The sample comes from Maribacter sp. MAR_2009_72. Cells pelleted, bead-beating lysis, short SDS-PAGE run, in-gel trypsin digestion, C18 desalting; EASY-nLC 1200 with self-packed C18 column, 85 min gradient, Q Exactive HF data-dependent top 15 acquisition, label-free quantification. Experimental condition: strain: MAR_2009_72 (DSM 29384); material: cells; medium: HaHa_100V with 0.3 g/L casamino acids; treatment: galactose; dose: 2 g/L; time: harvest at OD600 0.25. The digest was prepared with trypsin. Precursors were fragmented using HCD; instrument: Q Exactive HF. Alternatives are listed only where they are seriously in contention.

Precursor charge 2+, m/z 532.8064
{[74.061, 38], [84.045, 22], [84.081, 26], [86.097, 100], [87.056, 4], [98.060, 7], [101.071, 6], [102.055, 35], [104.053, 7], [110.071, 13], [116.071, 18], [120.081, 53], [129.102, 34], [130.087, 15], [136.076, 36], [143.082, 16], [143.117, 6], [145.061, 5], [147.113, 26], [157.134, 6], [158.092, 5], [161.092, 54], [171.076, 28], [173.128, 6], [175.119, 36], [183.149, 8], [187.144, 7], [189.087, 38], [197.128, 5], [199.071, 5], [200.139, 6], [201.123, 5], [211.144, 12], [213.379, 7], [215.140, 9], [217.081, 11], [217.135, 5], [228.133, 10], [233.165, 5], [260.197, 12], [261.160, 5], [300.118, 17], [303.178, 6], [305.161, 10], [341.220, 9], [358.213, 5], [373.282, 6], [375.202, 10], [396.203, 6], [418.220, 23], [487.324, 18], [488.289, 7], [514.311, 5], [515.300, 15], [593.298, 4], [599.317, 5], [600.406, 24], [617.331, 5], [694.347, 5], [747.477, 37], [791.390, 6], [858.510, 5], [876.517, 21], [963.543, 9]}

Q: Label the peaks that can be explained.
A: 147.11 (y1 +K), 260.20 (y2 +L), 373.28 (y3 +L), 487.32 (y4 +N), 600.41 (y5 +L), 747.48 (y6 +F), 876.52 (y7 +E), 963.54 (y8 +S), 189.09 (b2 +TS), 129.10 (y1-H2O), 130.09 (y1-NH3), 858.51 (y7-H2O), 171.08 (b2-H2O), 300.12 (b3-H2O), 74.06 (a1), 161.09 (a2), 199.07 (int(SE-H2O)), 200.14 (int(LN-CO)), 217.08 (int(SE)), 228.13 (int(LN)), 233.17 (int(FL-CO)), 261.16 (int(FL)), 341.22 (int(LNL)), 375.20 (int(FLN)), 488.29 (int(FLNL)), 84.05 (immonium E-H2O), 84.08 (immonium K-NH3), 86.10 (immonium L/I), 87.06 (immonium N), 102.06 (immonium E), 120.08 (immonium F)

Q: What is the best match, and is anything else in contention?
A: TSEFLNLLK [high]

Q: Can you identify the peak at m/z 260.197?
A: Peak m/z 260.197 -> y2: the last 2 residues (LK), charge 1+.

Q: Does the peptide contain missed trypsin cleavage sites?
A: No.